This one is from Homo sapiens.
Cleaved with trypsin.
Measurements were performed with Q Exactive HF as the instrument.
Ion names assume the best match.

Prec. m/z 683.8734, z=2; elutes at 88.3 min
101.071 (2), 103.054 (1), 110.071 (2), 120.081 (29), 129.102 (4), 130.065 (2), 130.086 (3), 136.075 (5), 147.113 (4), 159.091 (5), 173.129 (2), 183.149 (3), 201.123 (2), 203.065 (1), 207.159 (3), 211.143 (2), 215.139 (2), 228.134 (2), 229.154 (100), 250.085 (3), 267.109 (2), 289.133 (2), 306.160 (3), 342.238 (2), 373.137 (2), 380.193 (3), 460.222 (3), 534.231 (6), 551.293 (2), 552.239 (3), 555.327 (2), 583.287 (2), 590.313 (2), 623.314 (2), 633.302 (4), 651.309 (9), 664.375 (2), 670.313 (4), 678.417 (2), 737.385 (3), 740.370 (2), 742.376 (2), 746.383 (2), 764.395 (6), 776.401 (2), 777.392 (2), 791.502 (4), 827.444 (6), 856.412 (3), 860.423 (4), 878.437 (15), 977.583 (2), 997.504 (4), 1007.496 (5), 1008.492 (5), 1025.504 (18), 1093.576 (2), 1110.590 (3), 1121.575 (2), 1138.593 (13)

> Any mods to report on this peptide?
Yes. On the peptide: deamidation on Q1.

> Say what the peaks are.
y2+ = 229.154, y3+ = 342.238, b2+ = 267.109, b3+ = 380.193, b5+ = 552.239, b6+ = 651.309, b7+ = 764.395, b8+ = 878.437, b9+ = 1025.504, b10+ = 1138.593, y2-H2O+ = 211.143, b2-NH3+ = 250.085, b5-H2O+ = 534.231, b6-H2O+ = 633.302, b7-H2O+ = 746.383, b8-H2O+ = 860.423, b9-H2O+ = 1007.496, a6+ = 623.314, a9+ = 997.504, a10+ = 1110.590, internal-LN = 228.134, immonium H = 110.071, immonium F = 120.081, b9-H2O+ isotope = 1008.492

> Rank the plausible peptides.
* Q(+0.98)HLGDVLNFLPL 0.98

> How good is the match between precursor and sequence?
A theoretical m/z of 683.8719 puts the error at +2.2 ppm.

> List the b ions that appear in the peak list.
b2, b3, b5, b6, b7, b8, b9 and b10.

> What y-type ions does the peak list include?
y2 and y3.